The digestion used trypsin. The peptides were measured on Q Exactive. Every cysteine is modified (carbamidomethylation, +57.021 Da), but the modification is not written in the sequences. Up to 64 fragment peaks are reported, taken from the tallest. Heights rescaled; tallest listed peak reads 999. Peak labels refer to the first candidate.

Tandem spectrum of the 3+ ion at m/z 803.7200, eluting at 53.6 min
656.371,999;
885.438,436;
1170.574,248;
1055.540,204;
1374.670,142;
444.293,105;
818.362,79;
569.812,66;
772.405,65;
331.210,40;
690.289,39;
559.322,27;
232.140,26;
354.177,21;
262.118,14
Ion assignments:
232.140 y2 +GR
331.210 y3 +V
444.293 y4 +I
559.322 y5 +D
656.371 y6 +P
885.438 y8 +ND
1055.540 y10 +GL
1170.574 y11 +D
1374.670 y13 +GF
262.118 b2 +FN
690.289 b7-NH3
354.177 internal PAGQ
Sequences that fit: {"FNYGPAGQSIGFDGLNDPDIVGR": "90%"}
Monoisotopic mass: 2408.1397 Da
Precursor error: -0.6 ppm
Cleavages seen: 10 of 22
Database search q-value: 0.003
Measured neutral mass: 2408.138 Da
Specificity: one end was not made by the enzyme
Order not shown by the fragments: F1-N2, Y3-I10, G11-F12, G14-L15, N16-D17, G22-R23